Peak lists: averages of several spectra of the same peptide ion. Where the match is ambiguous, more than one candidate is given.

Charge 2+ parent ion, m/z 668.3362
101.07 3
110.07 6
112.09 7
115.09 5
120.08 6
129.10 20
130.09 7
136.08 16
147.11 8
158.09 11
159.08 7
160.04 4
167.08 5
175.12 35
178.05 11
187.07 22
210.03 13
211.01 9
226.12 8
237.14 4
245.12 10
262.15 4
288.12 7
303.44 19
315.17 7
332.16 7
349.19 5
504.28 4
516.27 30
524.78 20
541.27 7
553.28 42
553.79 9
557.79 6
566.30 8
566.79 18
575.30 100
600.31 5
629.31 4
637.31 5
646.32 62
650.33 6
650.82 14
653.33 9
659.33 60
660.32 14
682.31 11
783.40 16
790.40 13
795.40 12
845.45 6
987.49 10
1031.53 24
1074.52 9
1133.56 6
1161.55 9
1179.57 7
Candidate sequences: {"GETPRIEGFSSR": "99%"}
Mods: none; Calculated mass: 1334.6579 Da; Matched intensity: 57%; Protein: Colicin I receptor (cirA, P17315); Taxon: Escherichia coli; Residues whose order the peaks leave open: G1-E2, P4-R5, G8-F9
Fragment ions:
101.07 3 unknown
110.07 6 unknown
112.09 7 immonium R-NH3
115.09 5 unknown
120.08 6 immonium F
129.10 20 unknown
130.09 7 unknown
136.08 16 unknown
147.11 8 unknown
158.09 11 y1-NH3
159.08 7 a2
160.04 4 unknown
167.08 5 unknown
175.12 35 y1
178.05 11 unknown
187.07 22 b2
210.03 13 unknown
211.01 9 unknown
226.12 8 unknown
237.14 4 unknown
245.12 10 y2-NH3
262.15 4 y2
288.12 7 b3
303.44 19 unknown
315.17 7 unknown
332.16 7 y3-NH3
349.19 5 y3
504.28 4 unknown
516.27 30 y9-NH3++
524.78 20 y9++
541.27 7 b5
553.28 42 unknown
553.79 9 unknown
557.79 6 unknown
566.30 8 y10-H2O++
566.79 18 y10-NH3++
575.30 100 y10++
600.31 5 unknown
629.31 4 unknown
637.31 5 unknown
646.32 62 unknown
650.33 6 unknown
650.82 14 unknown
653.33 9 unknown
659.33 60 precursor-H2O++
660.32 14 unknown
682.31 11 y6
783.40 16 b7
790.40 13 unknown
795.40 12 y7
845.45 6 unknown
987.49 10 b9
1031.53 24 y9-NH3
1074.52 9 b10
1133.56 6 a11
1161.55 9 b11
1179.57 7 unknown

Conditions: In terms of species, the sample is from Escherichia coli. The fragments were produced by HCD.